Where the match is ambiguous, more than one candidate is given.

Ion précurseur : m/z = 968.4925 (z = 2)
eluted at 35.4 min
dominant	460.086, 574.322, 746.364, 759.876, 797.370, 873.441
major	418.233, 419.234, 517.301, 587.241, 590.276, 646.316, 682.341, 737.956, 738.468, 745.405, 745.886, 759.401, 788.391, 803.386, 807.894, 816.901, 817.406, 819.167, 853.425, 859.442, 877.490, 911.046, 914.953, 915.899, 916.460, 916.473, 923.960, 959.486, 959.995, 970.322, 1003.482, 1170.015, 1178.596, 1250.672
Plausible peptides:
#1 RGSMGTGVGLGGFGGAGVGGITA (confident)
Formula: C81H134N26O27S
Precursor error: +3.7 ppm
Matched intensity: 57%
Cleavages seen: 13 of 22
Protein: Keratin, type II cytoskeletal 8 (Krt8, P11679)
Residues: 49-71
Neutral mass: 1934.970 Da
Peak labels: y5 at 418.233, y6 at 517.301, y7 at 574.322, b6 at 590.276, b15++ at 646.316, b8 at 746.364, y10 at 759.401, b18++ at 759.876, b19++ at 788.391, b9 at 803.386, b20-H2O++ at 807.894, b20++ at 816.901, b20++ iso1 at 817.406, b21++ at 873.441, b22-H2O++ at 914.953, b10 at 916.473, b22++ at 923.960, prec-H2O++ at 959.486, prec-H2O++ iso1 at 959.995

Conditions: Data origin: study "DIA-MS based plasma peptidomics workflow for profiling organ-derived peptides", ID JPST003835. Taxonomy: Mus musculus. Data were acquired on peptides that had not been treated with a protease. The instrument used was timsTOF HT.